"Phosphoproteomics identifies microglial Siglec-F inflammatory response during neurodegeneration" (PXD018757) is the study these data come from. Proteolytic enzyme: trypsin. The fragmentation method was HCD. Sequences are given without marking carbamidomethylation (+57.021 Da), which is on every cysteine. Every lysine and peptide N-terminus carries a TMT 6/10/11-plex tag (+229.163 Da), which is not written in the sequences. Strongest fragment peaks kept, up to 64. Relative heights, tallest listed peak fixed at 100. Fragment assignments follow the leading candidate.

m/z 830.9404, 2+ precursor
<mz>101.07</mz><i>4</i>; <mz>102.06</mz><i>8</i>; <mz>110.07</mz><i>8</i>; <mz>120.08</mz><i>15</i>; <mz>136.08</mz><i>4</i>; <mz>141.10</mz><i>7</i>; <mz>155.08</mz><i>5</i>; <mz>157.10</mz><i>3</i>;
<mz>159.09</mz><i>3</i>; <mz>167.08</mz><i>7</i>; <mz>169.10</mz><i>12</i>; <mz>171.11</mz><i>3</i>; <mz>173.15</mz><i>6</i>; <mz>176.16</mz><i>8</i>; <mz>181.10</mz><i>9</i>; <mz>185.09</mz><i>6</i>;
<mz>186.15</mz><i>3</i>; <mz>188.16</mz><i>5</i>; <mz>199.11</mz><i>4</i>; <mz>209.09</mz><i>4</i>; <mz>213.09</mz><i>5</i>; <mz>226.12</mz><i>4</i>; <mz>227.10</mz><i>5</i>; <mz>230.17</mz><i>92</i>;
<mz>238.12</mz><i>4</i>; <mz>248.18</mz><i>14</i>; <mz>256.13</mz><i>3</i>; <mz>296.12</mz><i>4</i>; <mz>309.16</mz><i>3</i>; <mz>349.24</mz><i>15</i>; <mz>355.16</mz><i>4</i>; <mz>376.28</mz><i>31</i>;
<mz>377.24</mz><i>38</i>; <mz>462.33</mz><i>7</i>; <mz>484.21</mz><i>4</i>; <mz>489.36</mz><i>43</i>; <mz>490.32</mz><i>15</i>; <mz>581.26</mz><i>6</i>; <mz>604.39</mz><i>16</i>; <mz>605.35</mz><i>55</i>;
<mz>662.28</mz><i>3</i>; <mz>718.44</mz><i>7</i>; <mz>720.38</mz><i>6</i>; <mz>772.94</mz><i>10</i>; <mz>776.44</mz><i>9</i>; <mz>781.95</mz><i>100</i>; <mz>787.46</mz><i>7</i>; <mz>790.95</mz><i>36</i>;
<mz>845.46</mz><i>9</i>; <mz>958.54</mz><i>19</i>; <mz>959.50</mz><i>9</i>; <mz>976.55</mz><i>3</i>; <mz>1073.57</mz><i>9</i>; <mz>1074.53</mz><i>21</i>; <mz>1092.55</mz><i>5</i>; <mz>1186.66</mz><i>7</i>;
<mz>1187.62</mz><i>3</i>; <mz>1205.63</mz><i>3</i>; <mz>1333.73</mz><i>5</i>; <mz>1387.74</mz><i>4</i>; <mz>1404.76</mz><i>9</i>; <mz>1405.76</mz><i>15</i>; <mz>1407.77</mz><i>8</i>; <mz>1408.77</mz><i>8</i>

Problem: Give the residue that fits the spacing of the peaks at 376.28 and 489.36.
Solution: The residue mass of leucine or isoleucine (L/I) is 113.08, which matches the gap of 113.08.

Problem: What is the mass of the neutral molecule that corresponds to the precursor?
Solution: The value is 1659.866 Da, the product of (m/z − 1.00728) and 2.

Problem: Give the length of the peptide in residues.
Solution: The peptide is 10 residues long.

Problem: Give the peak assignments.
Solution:
| m/z | ion |
|---|---|
| 376.28 | y1 +K |
| 489.36 | y2 +I |
| 604.39 | y3 +D |
| 776.44 | y5 +GD |
| 377.24 | b1 +F |
| 490.32 | b2 +I |
| 605.35 | b3 +D |
| 718.44 | b4 +L |
| 845.46 | y6-H3PO4 |
| 958.54 | y7-H3PO4 |
| 1073.57 | y8-H3PO4 |
| 1186.66 | y9-H3PO4 |
| 787.46 | b5-H3PO4 |
| 959.50 | b7-H3PO4 |
| 1074.53 | b8-H3PO4 |
| 1187.62 | b9-H3PO4 |
| 349.24 | a1 |
| 462.33 | a2 |
| 781.95 | parent-H3PO4²⁺ |
| 120.08 | immonium F |
| 230.17 | intact tag |

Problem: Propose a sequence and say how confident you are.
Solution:
1) FIDLS[+79.9663]GDDIK (high, 99%)

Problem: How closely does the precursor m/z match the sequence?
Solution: m/z calculated: 830.9336. Resulting error: +8.2 ppm.

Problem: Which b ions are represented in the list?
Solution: b1, b2, b3 and b4.